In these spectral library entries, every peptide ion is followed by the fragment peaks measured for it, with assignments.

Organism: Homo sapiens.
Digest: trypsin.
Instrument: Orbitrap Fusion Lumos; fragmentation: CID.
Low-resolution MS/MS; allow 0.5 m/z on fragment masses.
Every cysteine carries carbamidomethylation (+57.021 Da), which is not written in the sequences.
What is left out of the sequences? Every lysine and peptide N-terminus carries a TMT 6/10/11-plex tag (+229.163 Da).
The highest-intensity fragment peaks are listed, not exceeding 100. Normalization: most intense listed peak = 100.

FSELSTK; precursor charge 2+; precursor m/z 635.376
230.20 31
343.26 5
349.32 9 a1
376.35 27 y1
377.31 26 b1
415.31 5
433.41 3
436.26 4 a2
456.38 4
464.32 12 b2
477.43 18 y2
492.33 9
493.31 8
494.38 6
505.52 5
506.47 7
514.10 3
520.50 9
529.88 7
543.32 5
549.70 4
556.59 7
557.46 4
564.40 33 y3
565.41 6
566.49 4
577.44 9
578.43 3
581.82 9
583.85 5
586.34 11
593.39 39 b3
595.33 4
599.22 9
602.59 6
603.45 28
604.50 9
605.40 5
606.56 8
607.51 10
608.75 11
611.00 13
611.85 8
613.49 29
615.14 43
615.82 8
617.48 19
618.68 10
619.77 100
620.51 18
621.68 6
622.75 4
623.47 6
624.42 11
626.49 49 precursor-18^2
650.45 3
664.48 8
676.83 3
677.50 38 y4
678.51 7
692.84 6
701.25 10
706.51 22 b4
716.33 3
721.80 4
727.50 4
733.61 5
758.22 5
765.25 12
776.61 4
777.57 8
778.58 8
787.40 3
788.67 4
793.52 15 b5
806.64 16 y5
814.42 9
831.39 3
832.53 4
871.78 4
873.88 4
874.79 4
875.62 6 y6-18
876.63 6
880.59 4
892.60 5
893.60 61 y6
894.54 14
912.57 11
927.59 9
1040.73 29
1093.78 3
1094.70 5
1095.61 6
1097.76 6
1111.72 50
1112.72 55
1113.71 21
1114.73 37
1115.69 40
Chance of being right: 0.99

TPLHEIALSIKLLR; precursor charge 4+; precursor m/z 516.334
175.16 4 y1
230.24 2
254.21 2
267.17 1
272.18 55
317.75 2
325.81 4
331.28 4 b1
339.76 37 b4^2
360.34 3
376.34 2
379.92 2
384.27 3
390.23 6
395.38 1
403.42 1
404.34 59 b5^2
415.36 2
416.36 2
417.32 4
436.39 4
446.88 9
453.86 1
459.20 2
460.89 19 b6^2
463.60 2
471.54 2
472.44 2
480.01 14 y6^2
488.22 4
489.09 2
494.00 2
496.26 20 b7^2
496.93 5
498.30 6
499.52 3
500.72 3
502.05 3
504.51 1
505.62 3
507.34 6
508.12 27 y11^3
511.87 5
536.37 22 y7^2
537.01 5
540.49 2
541.43 46 b3
542.40 6 b3 M+1
543.52 2
548.80 2
553.01 3 b8^2
554.83 8
558.45 1
572.10 64 y8^2
578.09 3
586.75 2
587.46 3
592.60 3
596.67 1
619.97 2
621.21 1
624.20 2
628.61 88 y9^2
629.84 2
636.03 3
636.92 2
656.41 1
671.44 1
678.48 4 b4
684.15 4
688.43 3
693.18 100 y10^2
761.62 4 y11^2
784.63 1
807.55 1
Chance of being right: 0.99

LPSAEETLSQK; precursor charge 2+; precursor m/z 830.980
315.32 9 a1
343.30 23 b1
376.33 7 y1
473.42 1
487.36 1
504.32 6 y2
527.46 3 b3
544.46 1
570.40 1
571.36 1
573.47 1
591.47 12 y3
597.26 1
598.49 3 b4
650.95 2 y10-18^2
659.92 5 y10^2
704.53 4 y4
727.53 6 b5
728.41 1 b5 M+1
751.93 1
752.66 1
753.78 2
757.71 1
761.45 1
763.84 2
769.55 2
771.75 1
775.55 1
781.99 2
787.10 1
788.91 1
794.89 1
797.87 2
799.04 15
800.10 3
800.92 2
804.55 1
805.59 8 y5
807.19 5
808.29 2
808.96 5
810.93 4
813.14 3
814.39 4
816.03 1
819.13 2
822.13 8 precursor-18^2
856.56 5 b6
925.49 1
934.67 8 y6
953.85 2
957.59 4 b7
960.89 3
982.81 1
1013.74 1
1017.58 2
1018.52 1
1045.75 3 y7-18
1046.42 1
1063.67 5 y7
1070.68 6 b8
1089.69 4
1117.66 2 y8-17
1134.67 5 y8
1145.56 1
1153.98 1
1157.75 3 b9
1188.67 1
1221.80 4 y9
1267.69 2
1285.82 6 b10
1300.79 3 y10-18
1301.82 1
1303.76 1
1318.83 100 y10
1319.96 6 y10 M+1
1431.87 5
1485.88 1
1502.92 7
1503.95 7
1504.98 3
1505.94 5
1506.92 5
Chance of being right: 0.99

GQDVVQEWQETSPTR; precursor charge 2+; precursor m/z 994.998
287.23 2 b1
304.24 2
338.28 1
356.23 4 y3-17
373.17 4 y3
387.31 3 a2
415.28 7 b2
432.30 3
433.37 3
443.14 2
458.31 5
460.38 6 y4
513.33 2 b3-17
529.34 2
530.33 98 b3
543.14 3
561.31 23 y5
601.33 2
628.38 1
629.42 31 b4
690.40 4 y6
700.47 4 a5
715.08 2
728.55 28 b5
729.51 2 b5 M+1
794.16 2
800.58 3 y7-18
801.48 4 y7-17
815.36 2
818.48 8 y7
819.44 2 y7 M+1
821.87 1
828.54 3 a6
856.51 22 b6
916.05 2
941.58 2
956.69 3
957.58 7 a7
959.41 1
962.67 4
964.01 9
968.81 3
969.73 2
973.18 17
974.30 5
977.03 3
980.14 2
985.74 31
986.41 14
987.15 2
1004.57 31 y8
1005.55 2 y8 M+1
1115.46 2
1133.70 23 y9
1143.69 3 a8
1171.71 15 b8
1188.85 2
1243.67 7 y10-18
1244.59 8 y10-17
1261.67 40 y10
1262.65 3 y10 M+1
1267.05 2
1271.76 2
1299.77 15 b9
1300.53 1
1342.75 2 y11-18
1360.72 42 y11
1361.73 4 y11 M+1
1397.74 1
1400.81 3 a10
1428.77 26 b10
1429.73 2 b10 M+1
1442.67 3
1446.77 2
1459.81 100 y12
1460.96 6 y12 M+1
1469.68 2
1485.84 2
1511.72 3 b11-18
1529.81 16 b11
1547.91 2
1556.87 6 y13-18
1557.80 4
1572.88 2
1574.85 15 y13
1580.71 2
1598.88 5 b12-18
1616.84 8 b12
1685.89 3
1702.84 2 y14
1759.88 10
1813.79 4
1814.84 8 b14
1815.80 3 b14 M+1
1816.86 3
1830.90 16
1831.94 21
1832.91 13
1833.95 10
1834.98 10
Chance of being right: 0.99

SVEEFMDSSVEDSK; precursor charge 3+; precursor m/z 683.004
230.26 5
315.28 1
343.29 2
344.27 3
345.33 1
376.29 21 y1
377.34 4 y1 M+1
403.91 2
427.36 2
429.35 2
457.38 4
463.33 13 y2
464.33 3 y2 M+1
477.02 4
487.39 1
505.35 3
518.33 1
534.55 5
539.45 3
542.39 1
560.39 3 y3-18
569.15 3
570.44 4
578.36 28 y3
579.45 7 y3 M+1
603.62 17
604.46 2
610.34 6
612.70 19 b9-18^2 or b9-17^2
614.05 1
618.46 2
621.91 3
633.41 1
634.41 2
642.46 2
648.37 21
649.29 1
651.44 5
653.12 3
657.41 4
660.92 2
662.24 100 b10-18^2
665.41 4
668.76 1
670.80 3 b10^2
671.45 20
672.42 2
674.69 10
689.43 6 y4-18
690.43 4
706.74 1
707.49 36 y4
708.45 19 y4 M+1
709.55 3
726.80 2
732.53 2
735.83 14 b11^2
738.58 2
748.51 2
756.50 2
784.40 2
788.59 1
793.31 3
796.60 6
806.62 4
807.57 3
821.51 4 b5
822.70 4
827.63 3
836.96 35
838.20 1
861.62 2
879.58 2
893.58 2
909.71 4
952.51 2 b6
953.49 3
962.58 1
966.59 1
990.64 6
1008.62 2
1022.85 2
1023.72 8
1067.60 1
1068.55 3
1136.74 4
1154.63 2
1155.61 2
1207.81 7
1208.78 7
1209.74 4
1210.81 5
1211.79 5
1223.66 4
1224.63 6
1241.70 2
1242.63 3
1341.71 2
Chance of being right: 0.99